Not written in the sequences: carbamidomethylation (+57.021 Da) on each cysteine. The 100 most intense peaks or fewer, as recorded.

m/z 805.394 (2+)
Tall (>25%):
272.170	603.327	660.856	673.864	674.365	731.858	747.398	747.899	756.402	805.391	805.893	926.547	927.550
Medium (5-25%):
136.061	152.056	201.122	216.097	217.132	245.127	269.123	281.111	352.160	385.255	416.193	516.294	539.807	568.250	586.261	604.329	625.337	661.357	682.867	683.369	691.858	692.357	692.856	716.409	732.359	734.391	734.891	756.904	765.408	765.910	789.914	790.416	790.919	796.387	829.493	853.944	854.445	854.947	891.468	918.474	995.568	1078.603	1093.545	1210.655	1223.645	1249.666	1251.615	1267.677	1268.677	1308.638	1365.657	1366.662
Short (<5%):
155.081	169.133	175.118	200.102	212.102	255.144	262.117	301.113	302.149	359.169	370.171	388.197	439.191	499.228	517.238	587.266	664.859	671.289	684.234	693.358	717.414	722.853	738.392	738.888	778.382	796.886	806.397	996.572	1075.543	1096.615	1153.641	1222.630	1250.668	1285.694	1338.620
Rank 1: FPGGGTS[Phospho]PIISMIPR (prob. 0.99)
Modifications: phosphorylation on S7; Molecular formula: C69H113N18O22PS; Share of listed intensity explained: 60%; Bond coverage: 14 of 14; Precursor neutral mass: 1608.773 Da; Stretches of unproven order: none
Peak identities: 155.08: internal PG; 175.12: y(1)+; 201.12: internal IS; 212.10: internal PGG; 216.10: internal GGT; 217.13: a(2)+; 245.13: b(2)+; 255.14: y(2)-NH3+; 269.12: internal PGGG; 272.17: y(2)+; 302.15: b(3)+; 359.17: b(4)+; 370.17: internal PGGGT; 385.26: y(3)+; 388.20: a(5)+; 416.19: b(5)+; 499.23: b(6)-H2O+; 516.29: y(4)+; 517.24: b(6)+; 586.26: b(7)-H3PO4+; 587.27: b(7)-H3PO4+ isotope; 603.33: y(5)+; 604.33: y(5)+ isotope; 682.87: y(14)-H3PO4++; 683.37: y(14)-H3PO4++ isotope; 684.23: b(7)+; 716.41: y(6)+; 717.41: y(6)+ isotope; 722.85: y(14)-H2O++; 731.86: y(14)++; 732.36: y(14)++ isotope; 756.40: p-H3PO4++; 756.90: p-H3PO4++ isotope; 796.39: p-H2O++; 796.89: p-H2O++ isotope; 805.39: p++; 805.89: p++ isotope; 806.40: p++ 2nd isotope; 829.49: y(7)+; 926.55: y(8)+; 927.55: y(8)+ isotope; 995.57: y(9)-H3PO4+; 996.57: y(9)-H3PO4+ isotope; 1075.54: y(9)-H2O+; 1093.55: y(9)+; 1096.62: y(10)-H3PO4+; 1153.64: y(11)-H3PO4+; 1210.66: y(12)-H3PO4+; 1251.62: y(11)+; 1267.68: y(13)-H3PO4+; 1268.68: y(13)-H3PO4+ isotope; 1308.64: y(12)+; 1338.62: b(13)+; 1365.66: y(13)+; 1366.66: y(13)+ isotope

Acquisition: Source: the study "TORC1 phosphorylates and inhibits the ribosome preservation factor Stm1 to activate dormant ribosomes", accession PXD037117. Organisms in this study: Saccharomyces cerevisiae and Homo sapiens. Recorded for this sample: extract: phosphopeptides (Fe(III)-IMAC enrichment). The mass spectrometer used for acquisition was Orbitrap Fusion Lumos.